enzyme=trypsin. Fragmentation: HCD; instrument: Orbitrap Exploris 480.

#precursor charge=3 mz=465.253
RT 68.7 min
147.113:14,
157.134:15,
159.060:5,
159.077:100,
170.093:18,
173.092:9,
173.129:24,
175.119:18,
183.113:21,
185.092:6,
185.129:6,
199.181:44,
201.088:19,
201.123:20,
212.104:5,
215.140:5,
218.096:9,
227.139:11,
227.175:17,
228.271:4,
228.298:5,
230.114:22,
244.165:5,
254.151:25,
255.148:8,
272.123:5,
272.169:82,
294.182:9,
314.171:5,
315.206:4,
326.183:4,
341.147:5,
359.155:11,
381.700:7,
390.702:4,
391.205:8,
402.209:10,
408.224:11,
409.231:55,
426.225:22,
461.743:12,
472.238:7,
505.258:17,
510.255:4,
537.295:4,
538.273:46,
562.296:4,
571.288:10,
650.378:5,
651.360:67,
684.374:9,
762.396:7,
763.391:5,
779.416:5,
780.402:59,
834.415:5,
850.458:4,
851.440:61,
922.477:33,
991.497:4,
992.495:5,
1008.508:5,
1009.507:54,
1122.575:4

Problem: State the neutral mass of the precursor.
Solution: Neutral mass: 1392.737 Da; formula: (m/z − 1.00728) × 3.

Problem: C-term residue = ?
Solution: Arginine, i.e. R.

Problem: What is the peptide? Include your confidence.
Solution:
#1 SAILSAAELQ[Deamidated]HPR (prob. 0.99)

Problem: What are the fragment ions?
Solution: 157.134 [int. AI-CO], 159.077 [b2], 173.092 [int. AE-CO], 173.129 [int. LS-CO], 175.119 [y1], 183.113 [int. LS-H2O], 185.129 [int. AI], 199.181 [int. IL-CO], 201.088 [int. AE], 201.123 [int. LS], 212.104 [int. SAA-H2O], 227.175 [int. IL], 230.114 [int. SAA], 244.165 [a3], 254.151 [b3-H2O], 255.148 [y2-NH3], 272.123 [int. AAE], 272.169 [y2], 314.171 [int. AEL], 326.183 [y5 2+], 359.155 [int. SAAE], 381.700 [y6-H2O 2+], 390.702 [y6 2+], 409.231 [y3], 426.225 [y7 2+], 461.743 [y8 2+], 505.258 [y9 2+], 538.273 [y4], 651.360 [y5], 762.396 [y6-H2O], 780.402 [y6], 834.415 [y7-NH3], 851.440 [y7], 922.477 [y8], 991.497 [y9-H2O], 992.495 [y9-H2O iso1], 1009.507 [y9], 1122.575 [b11]

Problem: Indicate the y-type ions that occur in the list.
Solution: y1, y2, y3, y4, y5, y6, y7, y8 and y9.

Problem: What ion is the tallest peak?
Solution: Assignment for m/z 159.077: b2, i.e. the first 2 residues (SA), charge 1+.

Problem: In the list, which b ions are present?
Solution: b2 and b11.